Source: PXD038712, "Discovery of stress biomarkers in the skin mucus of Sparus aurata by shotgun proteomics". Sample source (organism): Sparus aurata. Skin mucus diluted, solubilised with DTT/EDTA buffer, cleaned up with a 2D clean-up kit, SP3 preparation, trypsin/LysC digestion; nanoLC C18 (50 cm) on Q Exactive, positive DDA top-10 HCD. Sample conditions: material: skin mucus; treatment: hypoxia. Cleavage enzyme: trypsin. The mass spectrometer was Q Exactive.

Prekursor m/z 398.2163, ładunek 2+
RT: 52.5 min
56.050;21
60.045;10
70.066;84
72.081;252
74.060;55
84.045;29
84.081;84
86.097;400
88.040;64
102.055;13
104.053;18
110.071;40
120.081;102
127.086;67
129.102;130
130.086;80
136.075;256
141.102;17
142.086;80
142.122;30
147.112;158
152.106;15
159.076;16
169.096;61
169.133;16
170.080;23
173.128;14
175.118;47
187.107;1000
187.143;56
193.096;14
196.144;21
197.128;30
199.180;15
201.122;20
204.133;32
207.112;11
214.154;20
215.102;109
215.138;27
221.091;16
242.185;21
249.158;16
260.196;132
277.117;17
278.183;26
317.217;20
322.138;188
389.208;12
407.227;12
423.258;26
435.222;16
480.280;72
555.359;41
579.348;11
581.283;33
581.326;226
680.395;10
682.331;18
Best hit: DVTGYLK
Confidence in the match: firm, 99%
Mods: none
Bonds covered: 6 of 6
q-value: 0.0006
Residues whose order the peaks leave open: none
What each peak is: {"y1": 147.112, "y2": 260.196, "y3": 423.258, "y4": 480.280, "y5": 581.326, "y6": 680.395, "b2": 215.102, "y1-H2O": 129.102, "y1-NH3": 130.086, "y2-H2O": 242.185, "a1": 88.040, "a2": 187.107, "precursor-H2O++": 389.208, "internal-TG": 159.076, "internal-VT-CO": 173.128, "internal-GY-CO": 193.096, "internal-VT": 201.122, "internal-GY": 221.091, "internal-TGY": 322.138, "internal-TGYL": 435.222, "immonium V": 72.081, "immonium T": 74.060, "immonium K-NH3": 84.081, "immonium L/I": 86.097, "immonium Y": 136.075}